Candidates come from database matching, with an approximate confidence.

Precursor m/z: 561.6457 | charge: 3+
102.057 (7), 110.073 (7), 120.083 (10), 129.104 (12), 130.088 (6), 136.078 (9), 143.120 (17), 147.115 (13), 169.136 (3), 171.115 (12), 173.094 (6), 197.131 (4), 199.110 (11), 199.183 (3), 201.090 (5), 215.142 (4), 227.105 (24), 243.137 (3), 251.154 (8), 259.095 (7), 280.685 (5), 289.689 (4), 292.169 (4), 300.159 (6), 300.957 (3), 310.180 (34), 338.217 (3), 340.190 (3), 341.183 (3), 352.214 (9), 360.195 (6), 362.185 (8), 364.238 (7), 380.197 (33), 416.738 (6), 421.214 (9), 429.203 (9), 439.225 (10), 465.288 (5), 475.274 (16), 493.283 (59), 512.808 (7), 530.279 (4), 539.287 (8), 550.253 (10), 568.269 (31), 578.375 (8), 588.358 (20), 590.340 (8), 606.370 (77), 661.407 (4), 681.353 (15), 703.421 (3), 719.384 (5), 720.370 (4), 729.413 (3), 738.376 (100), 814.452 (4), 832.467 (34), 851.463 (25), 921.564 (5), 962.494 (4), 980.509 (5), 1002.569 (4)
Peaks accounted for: 147.115: y1; 310.180: y2; 439.225: y3; 568.269: y4; 681.353: y5; 341.183: y5^2; 738.376: y6; 851.463: y7; 980.509: y8; 539.287: y9^2; 243.137: b2; 380.197: b3; 493.283: b4; 606.370: b5; 703.421: b6; 352.214: b6^2; 832.467: b7; 416.738: b7^2; 1002.569: b9; 129.104: y1-18; 130.088: y1-17; 292.169: y2-18; 421.214: y3-18; 550.253: y4-18; 720.370: y6-18; 962.494: y8-18; 530.279: y9-18^2; 362.185: b3-18; 475.274: b4-18; 588.358: b5-18; 814.452: b7-18; 102.057: a1; 215.142: a2; 465.288: a4; 578.375: a5; 143.120: int(IG-28); 171.115: int(IG); 199.110: int(PE-28); 227.105: int(PE); 251.154: int(LH); 259.095: int(EE); 300.159: int(EIG); 340.190: int(IPE); 364.238: int(LHL); 429.203: int(GLEE); 110.073: immonium H; 136.078: immonium Y
Candidate peptides:
  ELHLIPEIGLEEYK 0.99
Mods: none
Molecular formula: C78H123N17O24
Monoisotopic mass: 1681.8927 Da
Precursor error: +13.4 ppm
Explained intensity: 89%
Taxon: Carnobacterium maltaromaticum
Residues whose order the peaks leave open: E1-L2

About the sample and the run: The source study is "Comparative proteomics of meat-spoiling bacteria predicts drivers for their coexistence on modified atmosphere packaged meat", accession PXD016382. The sample: material: bacterial cells; medium: meat simulation medium; time: exponential growth phase. Proteins were cut into peptides with trypsin. Fragmentation: HCD; instrument: Q Exactive HF-X.